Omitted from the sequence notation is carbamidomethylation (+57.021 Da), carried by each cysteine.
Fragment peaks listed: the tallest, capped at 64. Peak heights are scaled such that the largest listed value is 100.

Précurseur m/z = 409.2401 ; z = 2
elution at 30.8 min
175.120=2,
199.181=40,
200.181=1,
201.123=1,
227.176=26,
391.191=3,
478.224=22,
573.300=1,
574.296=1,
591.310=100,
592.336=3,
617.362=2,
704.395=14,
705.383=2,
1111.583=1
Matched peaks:
y1 +R 175.120
y3 +SE 391.191
y4 +S 478.224
y5 +L 591.310
y6 +L 704.395
b2 +LL 227.176
y5-H2O 573.300
a2 199.181
int(LS) 201.123
Top candidate: LLLSSER
Probability: 99%
Competing matches: none in contention
Molecular formula: C35H64N10O12 | Theoretical neutral mass: 816.4705 Da | Termini: one end was not made by the enzyme | Order not fixed by the main ion series: S5-E6

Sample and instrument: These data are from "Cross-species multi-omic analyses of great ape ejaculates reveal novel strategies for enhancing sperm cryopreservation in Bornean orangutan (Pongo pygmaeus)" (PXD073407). The study covers Pan troglodytes and Pongo pygmaeus. Sample details: material: seminal plasma. The proteins had been digested by trypsin. Source instrument: Orbitrap Fusion.